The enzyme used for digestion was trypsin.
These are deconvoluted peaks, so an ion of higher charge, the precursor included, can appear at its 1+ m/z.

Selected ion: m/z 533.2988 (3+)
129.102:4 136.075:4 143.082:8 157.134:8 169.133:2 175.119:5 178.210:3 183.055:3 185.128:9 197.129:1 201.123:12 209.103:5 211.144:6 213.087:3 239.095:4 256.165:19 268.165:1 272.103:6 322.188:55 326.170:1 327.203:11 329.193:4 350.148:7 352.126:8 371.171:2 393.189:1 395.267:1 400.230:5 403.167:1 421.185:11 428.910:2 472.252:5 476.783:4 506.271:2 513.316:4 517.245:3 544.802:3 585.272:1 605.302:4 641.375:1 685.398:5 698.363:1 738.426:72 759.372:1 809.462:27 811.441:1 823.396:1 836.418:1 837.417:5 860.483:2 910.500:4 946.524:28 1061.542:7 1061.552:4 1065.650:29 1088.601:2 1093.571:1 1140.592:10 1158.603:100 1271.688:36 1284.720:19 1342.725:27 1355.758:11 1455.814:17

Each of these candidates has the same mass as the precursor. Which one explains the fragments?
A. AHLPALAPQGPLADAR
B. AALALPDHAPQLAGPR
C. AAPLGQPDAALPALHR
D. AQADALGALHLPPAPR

Candidate B.

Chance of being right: 99%
Fragment matches: b2+ at 143.082, internal AL-CO at 157.134, y1+ at 175.119, internal AL at 185.128, internal HA at 209.103, internal LP at 211.144, internal PD at 213.087, b3+ at 256.165, internal LPD at 326.170, b4+ at 327.203, y3+ at 329.193, internal PDH at 350.148, internal LALP at 395.267, y4+ at 400.230, internal PDHA at 421.185, y5+ at 513.316, y6+ at 641.375, y7+ at 738.426, y8+ at 809.462, y9+ at 946.524, y10+ at 1061.552, y11-H2O+ at 1140.592, y11+ at 1158.603, y12+ at 1271.688, y13+ at 1342.725, y14+ at 1455.814